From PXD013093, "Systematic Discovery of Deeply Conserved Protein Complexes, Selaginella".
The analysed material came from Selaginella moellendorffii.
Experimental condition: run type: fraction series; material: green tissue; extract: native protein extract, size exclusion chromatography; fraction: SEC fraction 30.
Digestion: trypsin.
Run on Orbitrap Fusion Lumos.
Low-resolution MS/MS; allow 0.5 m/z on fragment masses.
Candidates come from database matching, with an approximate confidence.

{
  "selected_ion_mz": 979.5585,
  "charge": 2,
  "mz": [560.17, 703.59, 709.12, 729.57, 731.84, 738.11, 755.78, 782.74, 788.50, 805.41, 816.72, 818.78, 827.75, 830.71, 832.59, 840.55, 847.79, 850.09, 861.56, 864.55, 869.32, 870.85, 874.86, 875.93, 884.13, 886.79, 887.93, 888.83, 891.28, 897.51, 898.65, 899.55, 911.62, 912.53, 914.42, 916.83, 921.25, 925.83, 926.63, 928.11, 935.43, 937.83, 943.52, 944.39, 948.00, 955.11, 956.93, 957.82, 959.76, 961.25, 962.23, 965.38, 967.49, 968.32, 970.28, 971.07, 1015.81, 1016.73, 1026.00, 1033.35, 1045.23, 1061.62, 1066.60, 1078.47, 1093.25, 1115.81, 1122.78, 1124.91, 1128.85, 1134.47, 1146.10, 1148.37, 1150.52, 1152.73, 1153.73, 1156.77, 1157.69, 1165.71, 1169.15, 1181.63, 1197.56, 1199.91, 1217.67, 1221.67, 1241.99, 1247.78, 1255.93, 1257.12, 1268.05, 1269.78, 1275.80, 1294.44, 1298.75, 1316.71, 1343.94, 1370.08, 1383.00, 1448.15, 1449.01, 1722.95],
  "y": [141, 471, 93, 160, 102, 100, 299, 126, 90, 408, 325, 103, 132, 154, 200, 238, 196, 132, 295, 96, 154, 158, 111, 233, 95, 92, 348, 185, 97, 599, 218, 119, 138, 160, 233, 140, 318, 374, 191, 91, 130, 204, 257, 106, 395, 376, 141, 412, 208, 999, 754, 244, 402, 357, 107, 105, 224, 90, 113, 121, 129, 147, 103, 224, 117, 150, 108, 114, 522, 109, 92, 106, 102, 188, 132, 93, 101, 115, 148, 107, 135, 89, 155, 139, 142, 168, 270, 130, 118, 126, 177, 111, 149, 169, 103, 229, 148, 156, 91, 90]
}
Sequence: TFLNLQILQAINSLDVR (high)
PTMs: none
Calculated mass: 1957.0997 Da
Mass error: +1.4 ppm
Matched intensity: 18%
Bonds covered: 6 of 16
Measured neutral mass: 1957.102 Da
Residues the ladder does not order: T1-Q6, N12-R17
Fragment annotation: 703.59 y_6, 816.72 y_7, 887.93 y_8, 1015.81 y_9, 1128.85 y_10, 1241.99 y_11, 830.71 b_7, 1255.93 b_11, 925.83 b_8-H2O, 1124.91 b_10-H2O, 1370.08 y_12 or b_12, 888.83 y_8 M+1, 1016.73 y_9 M+1, 1257.12 b_11 M+1